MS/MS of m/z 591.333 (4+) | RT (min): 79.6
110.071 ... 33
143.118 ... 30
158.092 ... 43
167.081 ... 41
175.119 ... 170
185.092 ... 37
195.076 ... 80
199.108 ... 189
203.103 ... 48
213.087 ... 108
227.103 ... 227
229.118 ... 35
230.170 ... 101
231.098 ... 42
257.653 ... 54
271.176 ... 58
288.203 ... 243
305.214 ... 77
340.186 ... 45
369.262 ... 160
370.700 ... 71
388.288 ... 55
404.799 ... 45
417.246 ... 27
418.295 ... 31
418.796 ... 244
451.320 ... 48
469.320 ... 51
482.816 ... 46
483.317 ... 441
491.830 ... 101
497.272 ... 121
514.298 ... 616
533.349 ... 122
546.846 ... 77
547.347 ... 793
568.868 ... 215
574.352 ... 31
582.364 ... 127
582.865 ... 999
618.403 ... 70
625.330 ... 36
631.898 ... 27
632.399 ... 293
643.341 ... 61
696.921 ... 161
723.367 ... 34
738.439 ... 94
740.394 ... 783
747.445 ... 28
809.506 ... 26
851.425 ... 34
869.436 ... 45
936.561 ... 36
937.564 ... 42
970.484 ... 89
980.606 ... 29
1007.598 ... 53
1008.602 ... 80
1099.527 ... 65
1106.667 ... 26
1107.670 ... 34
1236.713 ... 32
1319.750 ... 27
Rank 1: [+304.2071]-K[+304.2071]VEQAVETEPEPELR
Conf.: very high, 99%
Theoretical neutral mass: 2361.3037 Da; Explained intensity: 79%; Bonds covered: 14 of 14; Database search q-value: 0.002; Organism: Homo sapiens; Observed mass: 2361.303 Da; Termini: one end was not made by the enzyme
Peaks accounted for: 158.09 y1-NH3+, 175.12 y1+, 199.11 EP-CO internal, 203.10 ET-CO internal, 213.09 ET-H2O internal, 227.10 EP internal, 229.12 VE internal, 231.10 ET internal, 257.65 y4++, 271.18 y2-NH3+, 288.20 y2+, 305.21 intact tag, 340.19 PEL internal, 369.26 b1++, 370.70 y6++, 417.25 y3+, 418.80 b2++, 483.32 b3++, 497.27 y4-NH3+, 514.30 y4+, 547.35 b4++, 574.35 b5-NH3++, 582.87 b5++, 625.33 y5-H2O+, 632.40 b6++, 643.34 y5+, 696.92 b7++, 723.37 y6-NH3+, 738.44 b8-H2O++, 740.39 y6+, 747.45 b8++, 851.43 y7-H2O+, 869.44 y7+, 970.48 y8+, 1099.53 y9+

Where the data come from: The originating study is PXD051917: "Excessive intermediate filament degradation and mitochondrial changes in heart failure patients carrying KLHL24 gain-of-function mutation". Origin (species): Homo sapiens. The peptides come from proteins digested with trypsin. Measured on Orbitrap Exploris 480 (HCD).